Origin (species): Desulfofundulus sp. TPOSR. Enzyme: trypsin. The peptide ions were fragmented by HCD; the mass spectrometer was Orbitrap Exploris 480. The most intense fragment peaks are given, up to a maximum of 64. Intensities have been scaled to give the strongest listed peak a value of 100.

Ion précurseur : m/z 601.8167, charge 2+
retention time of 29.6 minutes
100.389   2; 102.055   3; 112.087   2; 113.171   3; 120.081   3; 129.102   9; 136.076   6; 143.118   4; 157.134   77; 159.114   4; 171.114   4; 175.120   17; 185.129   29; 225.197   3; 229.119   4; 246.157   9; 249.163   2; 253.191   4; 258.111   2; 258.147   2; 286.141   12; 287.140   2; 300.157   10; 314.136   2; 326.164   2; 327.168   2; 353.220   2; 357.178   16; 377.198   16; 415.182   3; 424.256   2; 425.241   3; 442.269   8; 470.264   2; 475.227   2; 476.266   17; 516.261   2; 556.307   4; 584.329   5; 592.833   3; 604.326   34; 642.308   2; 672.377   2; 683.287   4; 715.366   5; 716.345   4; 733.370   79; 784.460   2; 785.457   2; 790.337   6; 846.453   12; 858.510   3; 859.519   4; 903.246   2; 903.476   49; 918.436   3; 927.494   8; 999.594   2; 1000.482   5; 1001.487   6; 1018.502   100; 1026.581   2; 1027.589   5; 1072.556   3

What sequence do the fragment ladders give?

Precursor at m/z 601.8167 and 2+, hence neutral mass 1201.619 Da.

Series: y; read from: C-terminus; start: water plus a proton (19.018):
y1 175.120: +156.102 = R
y2 246.157: +71.037 = A
y3 377.198: +131.041 = M
y4 476.266: +99.068 = V
y5 604.326: +128.060 = Q
y6 733.370: +129.044 = E
y7 846.453: +113.083 = L/I
y8 903.476: +57.023 = G
y9 1018.502: +115.026 = D
The whole peptide (MH+) lies 184.12 above the last y ion, matching a gap (could be A + L/I, in either order)

b ladder, read from the N-terminal end, beginning with a proton (1.007):
b2 185.129: +184.122 = a gap (could be A + L/I, in either order)
b3 300.157: +115.028 = D
b4 357.178: +57.021 = G
b5 470.264: +113.086 = L/I

These steps get as far as {184.122}DGLEQVMAR, leaving the gaps open. L is written for L/I.

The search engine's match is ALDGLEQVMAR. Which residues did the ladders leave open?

Gap 184.122 -> AL (184.121)
Its calculated mass is 1201.613 Da, and the precursor gives 1201.619.

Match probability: 0.99
Peak identities:
1018.502: y9
733.370: y6
157.134: a2
903.476: y8
604.326: y5
185.129: b2
175.120: y1
476.266: y4
357.178: b4
377.198: y3
846.453: y7
286.141: internal LDG
300.157: b3
246.157: y2
442.269: a5
1001.487: y9-H2O 13C
1000.482: y9-H2O
143.118: internal GL-CO
716.345: y6-NH3
229.119: internal LD
171.114: internal GL
415.182: internal DGLE
102.055: imm E
470.264: b5
112.087: imm R-NH3
258.111: internal EQ